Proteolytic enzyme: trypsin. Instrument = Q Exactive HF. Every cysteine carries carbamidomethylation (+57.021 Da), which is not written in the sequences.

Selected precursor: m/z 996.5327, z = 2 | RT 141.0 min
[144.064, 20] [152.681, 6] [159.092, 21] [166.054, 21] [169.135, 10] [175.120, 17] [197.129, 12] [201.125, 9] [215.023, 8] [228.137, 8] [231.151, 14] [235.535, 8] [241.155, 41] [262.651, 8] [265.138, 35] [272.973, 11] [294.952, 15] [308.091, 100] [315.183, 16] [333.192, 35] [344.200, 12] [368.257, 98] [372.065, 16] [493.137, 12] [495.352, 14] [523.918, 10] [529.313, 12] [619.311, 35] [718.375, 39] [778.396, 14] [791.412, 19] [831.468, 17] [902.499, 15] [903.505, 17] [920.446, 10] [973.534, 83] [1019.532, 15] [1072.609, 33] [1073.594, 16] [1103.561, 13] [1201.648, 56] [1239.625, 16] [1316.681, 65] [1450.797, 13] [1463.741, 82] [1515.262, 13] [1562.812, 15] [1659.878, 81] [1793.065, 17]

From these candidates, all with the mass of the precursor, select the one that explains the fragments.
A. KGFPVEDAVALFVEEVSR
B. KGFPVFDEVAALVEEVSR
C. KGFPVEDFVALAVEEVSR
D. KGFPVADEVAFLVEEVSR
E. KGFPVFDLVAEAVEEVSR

(B)
Compare the matched b and y ions: 8 for A, 17 for B, 13 for C, 9 for D and 11 for E.

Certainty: 0.99
Annotated peaks: int PV-CO at 169.135, y1 at 175.120, int PV at 197.129, b3-H2O at 315.183, b3 at 333.192, int FPV at 344.200, b5 at 529.313, y5 at 619.311, y6 at 718.375, b7 at 791.412, y7 at 831.468, y8 at 902.499, b8 at 920.446, y9 at 973.534, b9 at 1019.532, y10 at 1072.609, y11 at 1201.648, y12 at 1316.681, y13 at 1463.741, y14 at 1562.812, y15 at 1659.878